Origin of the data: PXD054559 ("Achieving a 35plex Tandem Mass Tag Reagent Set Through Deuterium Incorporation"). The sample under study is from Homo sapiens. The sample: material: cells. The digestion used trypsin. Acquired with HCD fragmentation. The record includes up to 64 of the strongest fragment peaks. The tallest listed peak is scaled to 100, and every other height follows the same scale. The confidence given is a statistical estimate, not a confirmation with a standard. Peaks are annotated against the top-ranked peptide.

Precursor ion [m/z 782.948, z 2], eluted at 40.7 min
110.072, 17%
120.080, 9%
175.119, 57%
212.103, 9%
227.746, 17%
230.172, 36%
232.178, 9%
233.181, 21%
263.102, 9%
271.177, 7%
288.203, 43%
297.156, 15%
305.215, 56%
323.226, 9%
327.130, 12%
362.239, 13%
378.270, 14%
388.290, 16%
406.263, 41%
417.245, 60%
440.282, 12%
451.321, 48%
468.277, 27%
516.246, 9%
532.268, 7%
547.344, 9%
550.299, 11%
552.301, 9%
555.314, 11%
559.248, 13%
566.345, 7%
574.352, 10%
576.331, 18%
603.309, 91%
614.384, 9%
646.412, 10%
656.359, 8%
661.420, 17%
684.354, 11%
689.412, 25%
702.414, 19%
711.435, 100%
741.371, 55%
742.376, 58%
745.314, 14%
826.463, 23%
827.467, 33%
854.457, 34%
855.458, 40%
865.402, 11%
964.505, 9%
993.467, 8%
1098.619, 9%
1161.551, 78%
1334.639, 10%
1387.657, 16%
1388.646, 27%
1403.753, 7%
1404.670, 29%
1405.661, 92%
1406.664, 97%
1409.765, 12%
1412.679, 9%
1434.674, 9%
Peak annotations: y1 +K(+304.21) (451.321), y2 +Y (614.384), y3 +P (711.435), b1 +(+304.21)-Y (468.277), b2 +S (555.314), b3 +E (684.354), b4 +G (741.371), b5 +I (854.457), a1 (440.282), a3 (656.359), a5 (826.463), cleaved tag (305.215)
Putative peptide: (+304.21)-YSEGIPYK(+304.21)
Probability correct: 99%
Modifications: a TMTpro tag on the N-terminus and a TMTpro tag on K8; Formula: C61[13C]14H115N11[15N]4O20; Theoretical neutral mass: 1563.8794 Da; Backbone bonds with an ion: 7 of 7; Species: Homo sapiens; Order not shown by the fragments: none